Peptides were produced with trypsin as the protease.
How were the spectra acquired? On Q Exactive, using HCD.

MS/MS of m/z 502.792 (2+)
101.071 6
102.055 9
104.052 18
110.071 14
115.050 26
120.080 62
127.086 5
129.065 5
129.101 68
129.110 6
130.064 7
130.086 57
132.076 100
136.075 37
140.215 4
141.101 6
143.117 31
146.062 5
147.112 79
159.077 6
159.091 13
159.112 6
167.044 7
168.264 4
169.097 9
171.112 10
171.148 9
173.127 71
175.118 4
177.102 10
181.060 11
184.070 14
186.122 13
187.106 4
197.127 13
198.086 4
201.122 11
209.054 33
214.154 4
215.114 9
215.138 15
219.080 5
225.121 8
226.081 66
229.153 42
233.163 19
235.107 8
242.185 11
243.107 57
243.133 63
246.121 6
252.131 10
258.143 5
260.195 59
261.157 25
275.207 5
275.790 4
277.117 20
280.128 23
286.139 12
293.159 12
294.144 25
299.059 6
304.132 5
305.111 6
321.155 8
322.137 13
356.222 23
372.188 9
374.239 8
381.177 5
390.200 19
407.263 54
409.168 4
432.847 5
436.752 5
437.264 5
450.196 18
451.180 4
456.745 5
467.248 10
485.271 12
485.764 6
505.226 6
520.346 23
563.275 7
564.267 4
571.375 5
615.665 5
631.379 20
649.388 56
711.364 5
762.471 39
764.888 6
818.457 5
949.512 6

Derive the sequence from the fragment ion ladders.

Precursor neutral mass is 1003.569 Da (m/z 502.792, charge state 2+).

y ladder as read from the C-terminus, with water plus a proton (19.018) as the base:
y1 147.112: +128.094 = K
y2 260.195: +113.083 = L/I
y3 407.263: +147.068 = F
y4 520.346: +113.083 = L/I
y5 649.388: +129.042 = E
y6 762.471: +113.083 = L/I
Interval from the last y ion to the full peptide (MH+): 242.11 = tentatively N + Q, order unknown

Partial sequence: <242.11>LELFLK. Each L may be isoleucine.

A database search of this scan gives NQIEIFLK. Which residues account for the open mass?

242.11 = NQ (calculated 242.102)
The peptide's calculated mass is 1003.570 Da.

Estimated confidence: 99%
Annotated peaks:
147.112 y1
260.195 y2
407.263 y3
520.346 y4
649.388 y5
762.471 y6
243.107 b2
129.101 y1-H2O
130.086 y1-NH3
242.185 y2-H2O
631.379 y5-H2O
226.081 b2-NH3
215.114 a2
372.188 internal EIF-H2O
374.239 internal IFL
390.200 internal EIF
101.071 imm. Q
102.055 imm. E
120.080 imm. F